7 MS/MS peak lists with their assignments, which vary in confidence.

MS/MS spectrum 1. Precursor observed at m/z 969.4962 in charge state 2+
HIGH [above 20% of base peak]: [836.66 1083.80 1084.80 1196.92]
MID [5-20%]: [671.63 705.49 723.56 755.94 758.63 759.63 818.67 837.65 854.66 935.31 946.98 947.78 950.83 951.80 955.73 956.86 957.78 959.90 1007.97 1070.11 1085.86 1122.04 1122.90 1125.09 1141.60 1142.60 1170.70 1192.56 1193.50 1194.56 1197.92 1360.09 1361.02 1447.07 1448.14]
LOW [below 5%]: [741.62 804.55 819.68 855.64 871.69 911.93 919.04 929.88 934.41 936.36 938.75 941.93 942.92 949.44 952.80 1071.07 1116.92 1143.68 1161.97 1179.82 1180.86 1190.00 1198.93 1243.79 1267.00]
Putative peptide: FETLSYLPDLSPDQIAK selected as M+1 (0.40)
Ion assignments:
mz,ion
1083.80,y10
1084.80,y10 isotope
836.66,b7-H2O
1196.92,y11
854.66,b7
1197.92,y11 isotope
758.63,y7
951.80,b8
837.65,b7-H2O isotope
671.63,y6
1360.09,y12
1447.07,y13
1361.02,y12 isotope
1448.14,y13 isotope
723.56,b6-H2O
759.63,y7 isotope
855.64,b7 isotope
871.69,y8
1267.00,b11
952.80,b8 isotope

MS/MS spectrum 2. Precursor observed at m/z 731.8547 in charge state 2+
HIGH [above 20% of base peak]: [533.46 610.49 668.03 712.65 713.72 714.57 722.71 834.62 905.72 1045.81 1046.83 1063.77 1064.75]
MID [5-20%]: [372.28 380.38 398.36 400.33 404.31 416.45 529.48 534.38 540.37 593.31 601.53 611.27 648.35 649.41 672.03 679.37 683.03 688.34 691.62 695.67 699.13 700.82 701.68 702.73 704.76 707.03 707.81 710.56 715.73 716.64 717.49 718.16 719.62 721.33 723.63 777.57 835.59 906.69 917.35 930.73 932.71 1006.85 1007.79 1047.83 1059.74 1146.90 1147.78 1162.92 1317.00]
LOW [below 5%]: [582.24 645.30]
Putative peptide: AGN[+0.9840]GVGTAVSDEKEK (0.95)
Ion assignments:
mz,ion
722.71,precursor-H2O(2+)
1063.77,y10
610.49,y12(2+)
834.62,y7
905.72,y8
668.03,y13(2+)
1064.75,y10 isotope
533.46,y4
710.56,b9-H2O
1006.85,y9
906.69,y8 isotope
601.53,a8 or y12-H2O(2+)
930.73,b11
540.37,b7-H2O
835.59,y7 isotope
1007.79,y9 isotope
1162.92,y11
534.38,y4 isotope
1059.74,b12
400.33,b5
582.24,y11(2+)

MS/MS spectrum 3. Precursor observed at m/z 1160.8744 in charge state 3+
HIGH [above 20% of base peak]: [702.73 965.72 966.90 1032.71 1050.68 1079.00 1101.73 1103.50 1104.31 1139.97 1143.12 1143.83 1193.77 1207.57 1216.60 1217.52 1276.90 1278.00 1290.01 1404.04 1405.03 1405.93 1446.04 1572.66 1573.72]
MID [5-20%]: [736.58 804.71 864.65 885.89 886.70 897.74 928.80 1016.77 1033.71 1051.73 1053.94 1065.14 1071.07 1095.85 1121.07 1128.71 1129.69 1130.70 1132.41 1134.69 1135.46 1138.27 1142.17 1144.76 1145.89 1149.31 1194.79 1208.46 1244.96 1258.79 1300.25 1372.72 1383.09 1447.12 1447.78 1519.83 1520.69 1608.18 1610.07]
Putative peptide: SDQLSGEDAFLLW[+31.9898]DTYGFPIDLTQLM[+15.9949]AEEK (0.35)
Ion assignments:
mz,ion
1404.04,y12
1405.03,y12 isotope
1103.50,y18(2+)
702.73,y12(2+)
1050.68,b10
965.72,y8
1032.71,b10-H2O
1193.77,y10
1276.90,b12
966.90,y8 isotope
1290.01,y21(2+)
1278.00,b12 isotope
1194.79,y10 isotope
1033.71,b10-H2O isotope
1051.73,b10 isotope
1608.18,y14
1610.07,b14
864.65,y7
736.58,y6
1258.79,b22(2+) or b12-H2O
1383.09,y23(2+)

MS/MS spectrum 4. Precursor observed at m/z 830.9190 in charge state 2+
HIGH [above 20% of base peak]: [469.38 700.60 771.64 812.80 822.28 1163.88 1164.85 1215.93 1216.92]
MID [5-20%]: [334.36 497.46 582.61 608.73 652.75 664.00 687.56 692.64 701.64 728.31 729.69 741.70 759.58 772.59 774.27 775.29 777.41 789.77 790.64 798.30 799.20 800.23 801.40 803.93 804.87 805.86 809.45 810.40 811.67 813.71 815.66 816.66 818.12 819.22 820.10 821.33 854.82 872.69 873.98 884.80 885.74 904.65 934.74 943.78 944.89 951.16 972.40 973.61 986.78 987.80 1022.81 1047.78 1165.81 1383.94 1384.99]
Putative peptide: IYGYPYSEGAEVALK selected as M+1 (0.30); else IYGYPYSEGAEVAIK selected as M+1 (0.30)
I/L variants: identical fragment masses.
Ion assignments (best match):
mz,ion
1163.88,y11
1164.85,y11 isotope
822.28,precursor-NH3(2+)
469.38,a4
582.61,y11(2+)
774.27,y14(2+)
821.33,precursor-H2O(2+)
973.61,b8
816.66,y8
664.00,y12(2+)
497.46,b4
334.36,b3
692.64,y13(2+)
687.56,y7

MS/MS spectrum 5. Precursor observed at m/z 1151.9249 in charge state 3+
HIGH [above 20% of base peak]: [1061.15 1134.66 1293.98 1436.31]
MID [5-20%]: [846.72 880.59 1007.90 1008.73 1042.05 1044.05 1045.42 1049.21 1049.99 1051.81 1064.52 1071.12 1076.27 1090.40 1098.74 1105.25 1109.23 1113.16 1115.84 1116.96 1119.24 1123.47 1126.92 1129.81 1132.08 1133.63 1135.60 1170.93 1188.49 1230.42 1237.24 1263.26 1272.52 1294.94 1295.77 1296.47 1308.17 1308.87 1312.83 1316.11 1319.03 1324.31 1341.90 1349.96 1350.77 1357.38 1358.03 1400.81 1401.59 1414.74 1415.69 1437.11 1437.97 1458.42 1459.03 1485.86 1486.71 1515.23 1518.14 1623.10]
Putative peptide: VSSPLVATLPDVGSDN[+0.9840]NARDEEQLVSPFNILR (0.25); else VSSPLVATLPDVGSDNN[+0.9840]ARDEEQLVSPFNILR (0.20); else VSSPLVATLPDVGSDNNARDEEQ[+0.9840]LVSPFNILR (0.10)
The site of the modification is ambiguous.
Ion assignments (best match):
mz,ion
1293.98,y23(2+)
1134.66,b22(2+)
1436.31,y26(2+)
1061.15,b21-H2O(2+) or y29(3+)
1119.24,y31(3+)
1400.81,y25(2+)
1485.86,y27(2+)
1008.73,y17(2+)

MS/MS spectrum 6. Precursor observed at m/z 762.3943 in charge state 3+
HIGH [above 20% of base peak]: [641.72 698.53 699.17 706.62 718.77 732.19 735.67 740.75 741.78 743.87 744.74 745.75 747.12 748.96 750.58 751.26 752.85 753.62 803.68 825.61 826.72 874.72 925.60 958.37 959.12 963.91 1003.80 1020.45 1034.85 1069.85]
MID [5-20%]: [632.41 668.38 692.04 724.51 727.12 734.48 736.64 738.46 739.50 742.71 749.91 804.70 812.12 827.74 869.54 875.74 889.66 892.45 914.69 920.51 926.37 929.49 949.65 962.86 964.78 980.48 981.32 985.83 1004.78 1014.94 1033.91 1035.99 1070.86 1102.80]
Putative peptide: no confident match

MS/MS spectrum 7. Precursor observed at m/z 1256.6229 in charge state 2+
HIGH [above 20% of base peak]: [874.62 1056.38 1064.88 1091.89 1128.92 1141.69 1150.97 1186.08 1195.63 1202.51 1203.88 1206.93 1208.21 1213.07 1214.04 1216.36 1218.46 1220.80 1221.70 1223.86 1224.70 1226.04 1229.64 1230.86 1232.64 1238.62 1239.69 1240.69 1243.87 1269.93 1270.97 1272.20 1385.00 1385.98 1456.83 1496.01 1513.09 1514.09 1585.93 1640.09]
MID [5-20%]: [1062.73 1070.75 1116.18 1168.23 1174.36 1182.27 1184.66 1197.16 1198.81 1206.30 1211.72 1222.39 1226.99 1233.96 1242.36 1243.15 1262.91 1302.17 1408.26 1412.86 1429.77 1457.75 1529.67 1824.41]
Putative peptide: VIGDPFQSGVQN[+0.9840]GPQINQEQLDK (0.50)
Ion assignments:
mz,ion
1064.88,y19(2+)
1150.97,y21(2+)
1385.00,y12
1213.07,y10
874.62,y7
1269.93,y11
1214.04,y10 isotope
1128.92,b11
1385.98,y12 isotope
1270.97,y11 isotope
1243.87,b12
1513.09,y13
1496.01,y13-NH3

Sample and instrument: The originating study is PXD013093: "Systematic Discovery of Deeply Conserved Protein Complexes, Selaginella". Species sampled: Selaginella moellendorffii. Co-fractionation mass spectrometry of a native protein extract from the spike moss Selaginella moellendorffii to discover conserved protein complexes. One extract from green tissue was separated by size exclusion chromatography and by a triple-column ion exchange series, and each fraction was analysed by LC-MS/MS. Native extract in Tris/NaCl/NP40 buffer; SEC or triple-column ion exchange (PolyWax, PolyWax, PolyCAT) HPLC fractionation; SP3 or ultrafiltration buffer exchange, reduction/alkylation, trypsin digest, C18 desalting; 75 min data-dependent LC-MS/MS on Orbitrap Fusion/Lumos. Protease for the digest: trypsin. Tandem mass spectra were obtained on Orbitrap Fusion Lumos. Fragment m/z values are accurate only to about 0.5.